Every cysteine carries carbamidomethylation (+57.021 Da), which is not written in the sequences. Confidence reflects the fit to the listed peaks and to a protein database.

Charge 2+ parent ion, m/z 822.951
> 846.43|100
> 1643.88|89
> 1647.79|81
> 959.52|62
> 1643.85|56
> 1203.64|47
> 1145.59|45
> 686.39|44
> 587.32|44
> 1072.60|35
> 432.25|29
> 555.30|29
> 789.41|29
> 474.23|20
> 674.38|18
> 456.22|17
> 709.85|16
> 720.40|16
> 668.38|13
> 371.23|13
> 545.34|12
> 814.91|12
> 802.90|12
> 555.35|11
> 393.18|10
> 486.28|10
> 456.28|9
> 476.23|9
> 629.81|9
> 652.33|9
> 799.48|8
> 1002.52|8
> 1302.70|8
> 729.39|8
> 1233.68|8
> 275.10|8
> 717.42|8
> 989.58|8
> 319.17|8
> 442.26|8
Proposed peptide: VTAAVMIIGDEILSGR (firm)
Mods: none | Calculated mass: 1643.8916 Da | Explained intensity: 47% | Bond coverage: 10 of 15 | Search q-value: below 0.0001 | Species: Caulobacter vibrioides | Order not fixed by the main ion series: V1-A4, S14-R16
Ion assignments: [(319.17, "y3"), (371.23, "internal ILSG"), (432.25, "y4"), (442.26, "b5"), (545.34, "y5"), (555.30, "b6-H2O"), (668.38, "b7-H2O"), (674.38, "y6"), (686.39, "b7"), (789.41, "y7"), (799.48, "b8"), (846.43, "y8"), (959.52, "y9"), (1072.60, "y10"), (1203.64, "y11"), (1302.70, "y12")]

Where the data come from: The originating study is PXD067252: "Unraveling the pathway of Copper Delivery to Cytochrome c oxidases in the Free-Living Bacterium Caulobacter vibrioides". Sample species: Caulobacter vibrioides NA1000. Experimental condition: strain: NA1000; material: whole cells. The proteins were cleaved with trypsin. The mass spectrometer used for acquisition was timsTOF Pro.